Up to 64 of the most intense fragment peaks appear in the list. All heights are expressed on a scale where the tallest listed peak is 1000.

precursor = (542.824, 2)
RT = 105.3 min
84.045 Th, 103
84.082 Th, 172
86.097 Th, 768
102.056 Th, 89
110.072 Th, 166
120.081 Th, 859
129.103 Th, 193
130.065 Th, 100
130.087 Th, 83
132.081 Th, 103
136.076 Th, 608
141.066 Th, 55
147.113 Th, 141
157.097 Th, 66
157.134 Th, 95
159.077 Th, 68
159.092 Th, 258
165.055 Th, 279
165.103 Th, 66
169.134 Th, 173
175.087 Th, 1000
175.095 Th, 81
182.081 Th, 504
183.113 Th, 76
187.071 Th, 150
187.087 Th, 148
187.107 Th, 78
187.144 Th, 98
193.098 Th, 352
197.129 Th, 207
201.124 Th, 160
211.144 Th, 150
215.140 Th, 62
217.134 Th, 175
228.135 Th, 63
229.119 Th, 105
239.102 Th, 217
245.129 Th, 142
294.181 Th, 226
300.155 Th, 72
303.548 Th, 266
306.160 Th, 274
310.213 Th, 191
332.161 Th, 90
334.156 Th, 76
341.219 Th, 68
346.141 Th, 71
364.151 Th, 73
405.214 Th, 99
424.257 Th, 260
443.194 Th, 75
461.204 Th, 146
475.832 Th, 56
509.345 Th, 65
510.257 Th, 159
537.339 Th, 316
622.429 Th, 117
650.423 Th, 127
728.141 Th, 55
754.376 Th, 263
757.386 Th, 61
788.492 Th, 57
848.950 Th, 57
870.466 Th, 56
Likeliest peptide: IPVINIPVGY
Probability correct: 0.99
Could also be: nothing close
Elemental formula: C53H85N11O13
Monoisotopic mass: 1083.6328 Da
Intensity explained: 29%
Backbone bonds with an ion: 6 of 9
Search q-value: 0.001
Observed mass: 1083.633 Da
Fragment matches: immonium L/I (86.097), immonium Y (136.076), y1 (182.081), b2 (211.144), y2 (239.102), b3 (310.213), internal-INI (341.219), internal-PVIN (424.257), a5 (509.345), b5 (537.339), a6 (622.429), b6 (650.423)

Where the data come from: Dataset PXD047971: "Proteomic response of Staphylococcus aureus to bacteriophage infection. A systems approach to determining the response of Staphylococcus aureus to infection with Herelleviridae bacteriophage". Species of origin: Staphylococcus aureus. The sample: strain: SA191REV (sequence type 239); material: cells; medium: LB. The peptides come from proteins digested with trypsin. Mass spectrometer: Q Exactive HF.